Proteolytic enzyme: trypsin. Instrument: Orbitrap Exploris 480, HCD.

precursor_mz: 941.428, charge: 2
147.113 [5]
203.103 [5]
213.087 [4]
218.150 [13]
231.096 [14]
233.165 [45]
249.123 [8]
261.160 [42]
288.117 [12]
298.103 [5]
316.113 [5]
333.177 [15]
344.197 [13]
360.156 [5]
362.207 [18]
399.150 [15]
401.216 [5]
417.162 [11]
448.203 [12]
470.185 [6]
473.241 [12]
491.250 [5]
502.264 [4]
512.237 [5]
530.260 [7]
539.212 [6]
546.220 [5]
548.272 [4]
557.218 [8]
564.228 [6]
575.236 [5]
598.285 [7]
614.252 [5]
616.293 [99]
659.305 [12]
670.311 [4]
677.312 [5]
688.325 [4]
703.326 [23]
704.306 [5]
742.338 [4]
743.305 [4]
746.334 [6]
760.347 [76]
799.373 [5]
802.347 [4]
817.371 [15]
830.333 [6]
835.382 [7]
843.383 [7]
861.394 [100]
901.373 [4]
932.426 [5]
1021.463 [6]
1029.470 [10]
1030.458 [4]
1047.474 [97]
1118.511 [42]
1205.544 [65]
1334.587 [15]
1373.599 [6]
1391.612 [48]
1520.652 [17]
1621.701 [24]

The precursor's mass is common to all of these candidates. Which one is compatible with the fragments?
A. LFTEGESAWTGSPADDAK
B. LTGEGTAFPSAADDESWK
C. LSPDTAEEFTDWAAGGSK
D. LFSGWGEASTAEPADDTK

Selected: A, LFTEGESAWTGSPADDAK. Looking at matched b and y ions, we get 22 for A, 1 for B, 2 for C and 3 for D.

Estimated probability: 0.99
Explained peaks: y9 = 861.394, y6 = 616.293, y10 = 1047.474, y8 = 760.347, y12 = 1205.544, y14 = 1391.612, a2 = 233.165, y11 = 1118.511, b2 = 261.160, y16 = 1621.701, y7 = 703.326, b3 = 362.207, y15 = 1520.652, y3 = 333.177, int(PADD) = 399.150, b8-H2O = 817.371, y13 = 1334.587, int(TE) = 231.096, y2 = 218.150, b3-H2O = 344.197, y4 = 448.203, b6-H2O = 659.305, int(TEG) = 288.117, b4-H2O = 473.241, int(TEGE) = 417.162, y10-H2O = 1029.470, int(FT) = 249.123, b8 = 835.382, y6-H2O = 598.285, b5-H2O = 530.260, y9-H2O = 843.383, b7-H2O = 746.334, y14-H2O = 1373.599, b9 = 1021.463, int(PADDA) = 470.185, b6 = 677.312, y1 = 147.113, precursor-H2O++ = 932.426, int(EGE) = 316.113, int(EGE-H2O) = 298.103, int(TE-CO) = 203.103, b4 = 491.250, y16-H2O++ = 802.347, b5 = 548.272, y8-H2O = 742.338, int(TE-H2O) = 213.087